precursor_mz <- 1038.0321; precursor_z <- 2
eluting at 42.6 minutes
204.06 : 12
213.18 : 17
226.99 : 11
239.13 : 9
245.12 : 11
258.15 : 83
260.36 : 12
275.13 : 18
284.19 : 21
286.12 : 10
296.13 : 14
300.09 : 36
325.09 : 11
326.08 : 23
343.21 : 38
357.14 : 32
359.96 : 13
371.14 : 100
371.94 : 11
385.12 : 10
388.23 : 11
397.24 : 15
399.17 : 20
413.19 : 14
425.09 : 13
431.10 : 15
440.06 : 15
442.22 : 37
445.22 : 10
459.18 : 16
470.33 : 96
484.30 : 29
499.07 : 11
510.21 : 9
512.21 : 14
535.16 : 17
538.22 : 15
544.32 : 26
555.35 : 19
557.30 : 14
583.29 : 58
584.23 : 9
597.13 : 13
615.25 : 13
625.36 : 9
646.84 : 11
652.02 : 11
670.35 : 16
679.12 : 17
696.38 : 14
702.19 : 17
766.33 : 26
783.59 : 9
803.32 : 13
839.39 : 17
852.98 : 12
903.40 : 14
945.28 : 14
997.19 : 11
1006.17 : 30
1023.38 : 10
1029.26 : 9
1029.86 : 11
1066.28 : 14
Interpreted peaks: y4 = 388.23, y8 = 766.33, y9 = 903.40, y15++ = 803.32, y16++ = 852.98, b3 = 258.15, b4 = 371.14, b5 = 470.33, b6 = 583.29, b7 = 696.38, a4 = 343.21, a5 = 442.22, a6 = 555.35, precursor-H2O++ = 1029.26, b6 iso1 = 584.23
Candidate: ADAIVLLSPEYHSGM(+15.99)SGALK (0.70) / ADAIVLISPEYHSGM(+15.99)SGALK (0.30)
The sequence fits with Ile and with Leu.

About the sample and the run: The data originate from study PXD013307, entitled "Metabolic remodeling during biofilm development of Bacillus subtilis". Sampled organism(s): Bacillus subtilis subsp. subtilis NCIB 3610 = ATCC 6051 = DSM 10. Cell pellets lysed in 6 M guanidine HCl with heating, methanol precipitation, reduction/alkylation (TCEP/CAA) in urea, overnight trypsin digestion, Strata-X desalting; peptides analysed by nanoLC-MS/MS on Orbitrap instruments. Sample details: strain: NCIB 3610; material: pellicle biofilm cells; time: 32 h. Proteolysis: trypsin. Fragmentation type: HCD. Low-resolution MS/MS; allow 0.5 m/z on fragment masses.